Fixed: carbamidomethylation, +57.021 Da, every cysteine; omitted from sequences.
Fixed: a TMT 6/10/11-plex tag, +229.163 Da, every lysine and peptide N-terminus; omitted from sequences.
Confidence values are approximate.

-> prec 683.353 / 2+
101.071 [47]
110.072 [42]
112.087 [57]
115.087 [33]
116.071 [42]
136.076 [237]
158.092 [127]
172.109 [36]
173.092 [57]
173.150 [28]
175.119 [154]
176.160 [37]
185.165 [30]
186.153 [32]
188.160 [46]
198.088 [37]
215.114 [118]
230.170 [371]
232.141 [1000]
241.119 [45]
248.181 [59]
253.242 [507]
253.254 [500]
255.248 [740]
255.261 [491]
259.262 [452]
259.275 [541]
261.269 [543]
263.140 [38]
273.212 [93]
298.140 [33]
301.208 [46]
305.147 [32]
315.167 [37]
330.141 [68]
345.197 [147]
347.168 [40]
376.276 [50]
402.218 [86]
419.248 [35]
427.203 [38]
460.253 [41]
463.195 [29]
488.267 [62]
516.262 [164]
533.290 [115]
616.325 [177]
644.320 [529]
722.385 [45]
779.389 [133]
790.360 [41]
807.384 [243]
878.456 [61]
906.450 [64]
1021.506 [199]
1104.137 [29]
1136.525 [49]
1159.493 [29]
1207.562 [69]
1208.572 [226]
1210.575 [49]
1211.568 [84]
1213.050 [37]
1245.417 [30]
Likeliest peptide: DGNQYVIN[Deamidated]GR - near certain
Modifications: deamidation on N8; Elemental formula: C55[13C]4H93N16[15N]O20; Calculated mass: 1364.6887 Da; Bonds covered: 9 of 9; Protein: Acyl-CoA dehydrogenase family member 10 (MGAL_10B045120, A0A8B6H501); Position in protein: 186-195; Measured neutral mass: 1364.691 Da
Explained peaks:
101.071 [47] imm Q
110.072 [42] n/a
112.087 [57] imm R-NH3
115.087 [33] n/a
116.071 [42] n/a
136.076 [237] imm Y
158.092 [127] y1-NH3
172.109 [36] n/a
173.092 [57] n/a
173.150 [28] n/a
175.119 [154] y1
176.160 [37] n/a
185.165 [30] n/a
186.153 [32] n/a
188.160 [46] n/a
198.088 [37] n/a
215.114 [118] y2-NH3
230.170 [371] whole tag
232.141 [1000] y2
241.119 [45] n/a
248.181 [59] n/a
253.242 [507] n/a
253.254 [500] n/a
255.248 [740] n/a
255.261 [491] n/a
259.262 [452] n/a
259.275 [541] n/a
261.269 [543] n/a
263.140 [38] n/a
273.212 [93] n/a
298.140 [33] n/a
301.208 [46] n/a
305.147 [32] n/a
315.167 [37] n/a
330.141 [68] y3-NH3
345.197 [147] b1
347.168 [40] y3
376.276 [50] n/a
402.218 [86] b2
419.248 [35] n/a
427.203 [38] n/a
460.253 [41] y4
463.195 [29] int(GNQY)
488.267 [62] a3
516.262 [164] b3
533.290 [115] n/a
616.325 [177] a4
644.320 [529] b4
722.385 [45] y6
779.389 [133] a5
790.360 [41] b5-NH3
807.384 [243] b5
878.456 [61] a6
906.450 [64] b6
1021.506 [199] y9
1104.137 [29] n/a
1136.525 [49] n/a
1159.493 [29] n/a
1207.562 [69] n/a
1208.572 [226] n/a
1210.575 [49] n/a
1211.568 [84] n/a
1213.050 [37] n/a
1245.417 [30] n/a

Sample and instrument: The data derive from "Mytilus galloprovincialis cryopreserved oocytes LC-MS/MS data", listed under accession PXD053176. Species of origin: Mytilus galloprovincialis. Proteolytic enzyme: trypsin. The instrument in this experiment was LTQ Orbitrap Elite.